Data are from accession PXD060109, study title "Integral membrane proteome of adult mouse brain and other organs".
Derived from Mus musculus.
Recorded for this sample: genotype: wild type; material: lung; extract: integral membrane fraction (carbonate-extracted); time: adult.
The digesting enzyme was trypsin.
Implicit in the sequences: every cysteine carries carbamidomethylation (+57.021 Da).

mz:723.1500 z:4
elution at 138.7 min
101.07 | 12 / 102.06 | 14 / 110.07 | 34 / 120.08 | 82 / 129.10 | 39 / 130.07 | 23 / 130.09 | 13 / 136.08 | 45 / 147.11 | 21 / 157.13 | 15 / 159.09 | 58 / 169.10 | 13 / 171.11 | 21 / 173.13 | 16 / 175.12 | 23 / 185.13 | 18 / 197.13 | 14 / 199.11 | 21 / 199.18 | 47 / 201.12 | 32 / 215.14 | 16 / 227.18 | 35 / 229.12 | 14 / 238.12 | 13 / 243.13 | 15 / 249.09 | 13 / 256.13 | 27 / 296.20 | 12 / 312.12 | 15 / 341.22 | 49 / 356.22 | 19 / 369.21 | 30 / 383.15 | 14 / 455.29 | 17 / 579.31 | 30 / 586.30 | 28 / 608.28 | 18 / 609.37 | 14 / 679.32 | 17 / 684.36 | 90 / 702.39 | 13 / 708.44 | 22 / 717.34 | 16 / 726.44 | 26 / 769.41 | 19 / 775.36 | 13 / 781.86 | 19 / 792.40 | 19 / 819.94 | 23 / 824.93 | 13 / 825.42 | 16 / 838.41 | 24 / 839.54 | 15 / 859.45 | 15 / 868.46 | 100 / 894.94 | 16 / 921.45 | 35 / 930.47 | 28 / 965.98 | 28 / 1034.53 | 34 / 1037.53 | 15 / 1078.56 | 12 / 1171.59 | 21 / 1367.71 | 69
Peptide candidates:
* LLEVVTAISDIPTGIPVHLELASMTNR, 0.99
PTMs: none; Molecular formula: C128H217N33O40S; Explained intensity: 60%; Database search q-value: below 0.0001; Protein: ADP-dependent glucokinase (Adpgk, Q8VDL4); Position in protein: 278-304; Precursor neutral mass: 2888.571 Da; Stretches of unproven order: V5-A7, I8-I11, G14-I15, P16-V17, S23-N26
Interpreted peaks:
  175.12 y1+ +R
  608.28 y5+
  679.32 y6+ +A
  792.40 y7+ +L
  921.45 y8+ +E
  1034.53 y9+ +L
  1171.59 y10+ +H
  586.30 y10++
  1367.71 y12+ +PV
  684.36 y12++
  769.41 y14++ +GI
  819.94 y15++ +T
  868.46 y16++ +P
  579.31 y16+++
  227.18 b2+ +LL
  356.22 b3+ +E
  455.29 b4+ +V
  726.44 b7+ +VTA
  859.45 y16-H2O++
  199.18 a2+
  157.13 AI-CO internal
  171.11 GI internal
  173.13 VT-CO internal
  185.13 AI internal
  197.13 PV internal
  199.11 PT internal
  201.12 VT internal
  215.14 LE-CO internal
  229.12 EV internal
  238.12 PTG-H2O internal
  243.13 LE internal
  256.13 PTG internal
  369.21 IPTG internal
  102.06 imm(E)
  110.07 imm(H)